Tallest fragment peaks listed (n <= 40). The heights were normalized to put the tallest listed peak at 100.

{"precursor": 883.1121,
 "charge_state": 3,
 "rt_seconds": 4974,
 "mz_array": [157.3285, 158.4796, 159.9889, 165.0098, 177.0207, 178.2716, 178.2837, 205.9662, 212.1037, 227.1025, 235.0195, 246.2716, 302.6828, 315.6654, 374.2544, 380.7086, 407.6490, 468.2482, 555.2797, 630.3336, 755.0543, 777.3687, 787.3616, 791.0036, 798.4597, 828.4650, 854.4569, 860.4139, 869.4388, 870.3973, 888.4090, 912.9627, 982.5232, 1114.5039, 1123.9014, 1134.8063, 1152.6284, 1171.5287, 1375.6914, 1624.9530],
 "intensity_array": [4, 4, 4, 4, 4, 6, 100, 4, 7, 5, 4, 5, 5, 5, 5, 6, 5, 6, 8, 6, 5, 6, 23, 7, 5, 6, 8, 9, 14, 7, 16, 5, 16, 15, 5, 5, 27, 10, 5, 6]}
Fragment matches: 468.2482 [y4]; 555.2797 [y5]; 787.3616 [b6]; 860.4139 [a7]; 869.4388 [y8]; 870.3973 [b7-H2O]; 888.4090 [b7]; 982.5232 [y9]; 1114.5039 [b9]; 1152.6284 [y11]; 1171.5287 [b10]
Proposed sequence: RMC(cam)PIETPEGPNIGLINSLSSYAK, probable
Elemental formula: C114H187N31O37S2
Monoisotopic mass: 2646.3146 Da
Mass error: -0.0 ppm
Bonds covered: 9 of 23
Neutral mass: 2646.314 Da
Specificity: one end was not made by the enzyme

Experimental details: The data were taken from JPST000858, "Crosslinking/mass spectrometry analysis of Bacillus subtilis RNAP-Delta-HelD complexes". Experimental condition: organism: Bacillus subtilis; material: purified RNA polymerase complex; genotype: RNAP from helD and rpoE (delta) deletion strain; treatment: HelD added; extract: unfractionated digest (10%). Proteins were digested with trypsin. The mass spectrometer used for acquisition was Orbitrap Fusion Lumos.